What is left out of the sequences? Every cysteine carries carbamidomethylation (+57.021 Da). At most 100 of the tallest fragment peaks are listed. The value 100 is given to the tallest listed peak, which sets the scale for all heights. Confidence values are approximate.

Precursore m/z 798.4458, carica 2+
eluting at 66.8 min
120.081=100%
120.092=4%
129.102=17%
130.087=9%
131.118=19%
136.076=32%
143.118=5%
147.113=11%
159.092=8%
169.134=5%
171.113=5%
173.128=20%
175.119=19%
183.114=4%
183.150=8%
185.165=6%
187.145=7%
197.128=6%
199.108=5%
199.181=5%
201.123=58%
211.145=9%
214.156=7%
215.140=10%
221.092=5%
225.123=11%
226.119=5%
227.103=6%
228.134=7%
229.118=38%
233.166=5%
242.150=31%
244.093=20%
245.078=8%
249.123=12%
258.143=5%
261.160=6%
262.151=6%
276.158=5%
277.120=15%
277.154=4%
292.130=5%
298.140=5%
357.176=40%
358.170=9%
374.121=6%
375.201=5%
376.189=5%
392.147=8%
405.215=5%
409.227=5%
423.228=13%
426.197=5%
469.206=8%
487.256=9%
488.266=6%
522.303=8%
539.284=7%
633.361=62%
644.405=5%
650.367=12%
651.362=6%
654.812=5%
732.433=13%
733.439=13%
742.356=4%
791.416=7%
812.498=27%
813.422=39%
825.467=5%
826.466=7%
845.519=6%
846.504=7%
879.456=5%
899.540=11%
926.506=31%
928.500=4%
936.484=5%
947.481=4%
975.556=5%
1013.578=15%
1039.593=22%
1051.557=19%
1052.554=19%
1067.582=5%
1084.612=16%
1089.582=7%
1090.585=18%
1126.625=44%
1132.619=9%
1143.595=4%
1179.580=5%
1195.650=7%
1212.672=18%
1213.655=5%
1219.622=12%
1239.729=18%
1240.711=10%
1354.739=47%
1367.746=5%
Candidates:
#1 IQDLSLLYQLFSR (secure)
Chemical formula: C74H118N18O21
Bond coverage: 10 of 12
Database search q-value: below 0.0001
Observed mass: 1594.877 Da
Fragment annotation:
- imm(F), 120.081
- y11, 1354.739
- y9, 1126.625
- b3, 357.176
- y6, 813.422
- imm(Y), 136.076
- b2, 242.150
- y7, 926.506
- y8, 1039.593
- y1, 175.119
- y5, 650.367
- b2-17, 225.123
- y4, 522.303
- b5-18, 539.284
- a2, 214.156
- y2, 262.151
- int LYQ, 405.215

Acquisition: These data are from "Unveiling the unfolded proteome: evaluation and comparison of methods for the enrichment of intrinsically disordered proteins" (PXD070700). This sample is of Homo sapiens origin. Sample conditions: strain: MDA-MB-231; material: cells; health: breast adenocarcinoma; medium: DMEM with 10% fetal bovine serum. The digestion used trypsin. Precursors were fragmented using HCD; instrument: Orbitrap Exploris 240.